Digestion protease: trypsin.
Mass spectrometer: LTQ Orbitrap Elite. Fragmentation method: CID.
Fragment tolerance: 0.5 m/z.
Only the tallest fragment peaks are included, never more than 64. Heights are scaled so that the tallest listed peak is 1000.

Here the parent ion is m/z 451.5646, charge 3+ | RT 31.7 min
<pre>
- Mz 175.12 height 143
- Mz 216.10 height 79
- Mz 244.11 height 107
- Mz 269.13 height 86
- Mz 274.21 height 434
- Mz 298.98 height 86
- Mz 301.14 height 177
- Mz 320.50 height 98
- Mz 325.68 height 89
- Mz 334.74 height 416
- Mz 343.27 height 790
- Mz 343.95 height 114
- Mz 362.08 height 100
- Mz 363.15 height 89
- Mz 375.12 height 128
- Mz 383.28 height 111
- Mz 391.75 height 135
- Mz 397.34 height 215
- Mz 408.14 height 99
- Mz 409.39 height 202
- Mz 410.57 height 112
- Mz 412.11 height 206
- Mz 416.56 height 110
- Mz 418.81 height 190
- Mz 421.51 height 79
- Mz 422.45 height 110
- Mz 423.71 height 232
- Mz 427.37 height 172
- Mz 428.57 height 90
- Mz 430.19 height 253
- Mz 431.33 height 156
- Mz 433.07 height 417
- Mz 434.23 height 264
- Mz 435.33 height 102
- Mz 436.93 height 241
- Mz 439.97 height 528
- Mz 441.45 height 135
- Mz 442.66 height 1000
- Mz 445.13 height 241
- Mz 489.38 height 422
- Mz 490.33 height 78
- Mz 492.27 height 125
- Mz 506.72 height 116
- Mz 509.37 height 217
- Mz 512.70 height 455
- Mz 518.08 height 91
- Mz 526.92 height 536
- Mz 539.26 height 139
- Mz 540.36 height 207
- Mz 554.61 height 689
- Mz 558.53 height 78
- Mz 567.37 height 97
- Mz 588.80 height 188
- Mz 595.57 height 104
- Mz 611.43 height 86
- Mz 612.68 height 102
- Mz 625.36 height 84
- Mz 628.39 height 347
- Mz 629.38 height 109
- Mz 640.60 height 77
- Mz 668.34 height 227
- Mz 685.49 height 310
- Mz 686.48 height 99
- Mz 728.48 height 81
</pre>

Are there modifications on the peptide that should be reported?
Modifications to report: none.

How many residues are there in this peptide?
Number of residues: 11.

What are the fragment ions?
489.38 → y4
685.49 → y6 +PV
343.27 → y6++
408.14 → y7++ +E
526.92 → y9++ +TH
595.57 → y10++ +H
301.14 → b2 +YH
539.26 → b4 +TH
668.34 → b5 +E
334.74 → b5++
383.28 → b6++ +P
433.07 → b7++ +V
490.33 → y4 isotope
686.48 → y6 isotope

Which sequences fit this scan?
  YHTHEPVNLRS (confident)